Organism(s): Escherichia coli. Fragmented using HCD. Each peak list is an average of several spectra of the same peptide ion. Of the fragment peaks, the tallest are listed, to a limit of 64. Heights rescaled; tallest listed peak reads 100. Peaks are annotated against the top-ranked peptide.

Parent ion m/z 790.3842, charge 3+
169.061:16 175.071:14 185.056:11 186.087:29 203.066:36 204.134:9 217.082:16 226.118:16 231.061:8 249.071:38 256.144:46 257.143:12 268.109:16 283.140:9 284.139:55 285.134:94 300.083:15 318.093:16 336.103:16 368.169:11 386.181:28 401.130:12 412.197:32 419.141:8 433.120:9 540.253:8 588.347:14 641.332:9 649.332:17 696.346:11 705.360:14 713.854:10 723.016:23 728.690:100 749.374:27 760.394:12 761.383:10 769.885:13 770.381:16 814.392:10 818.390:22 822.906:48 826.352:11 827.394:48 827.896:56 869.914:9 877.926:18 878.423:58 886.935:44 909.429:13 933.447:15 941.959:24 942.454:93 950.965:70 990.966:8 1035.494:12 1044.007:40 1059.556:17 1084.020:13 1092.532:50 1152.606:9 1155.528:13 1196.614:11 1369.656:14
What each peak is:
204.13  y2 +GK
588.35  y5 +RVE
760.39  y7 +GD
1059.56  y9 +NK(cam)
1196.61  y10 +H
649.33  y11^2+ +T
713.85  y12^2+ +E
749.37  y13^2+ +A
822.91  y14^2+ +F
886.94  y15^2+ +Q
950.97  y16^2+ +Q
1044.01  y17^2+ +W
696.35  y17^3+
1092.53  y18^2+ +P
728.69  y18^3+
186.09  b2 +AN
283.14  b3 +P
814.39  y14-17^2+
877.93  y15-18^2+
878.42  y15-17^2+
941.96  y16-18^2+
942.45  y16-17^2+
1035.49  y17-17^2+
1084.02  y18-17^2+
169.06  b2-17
1155.53  b10-18
256.14  int(PW-28)
284.14  int(PW)
412.20  int(PWQ)
540.25  int(PWQQ)
257.14  int(PW-28) 13C
Likeliest peptide: ANPWQQFAETHNK(cam)GDRVEGK (confidence 65%); else ANPWQQFAETH(cam)NKGDRVEGK (confidence 25%); else ANPWQQFAETHNKGD(cam)RVEGK (confidence 5%)
The fragments leave the site open.
Species: Escherichia coli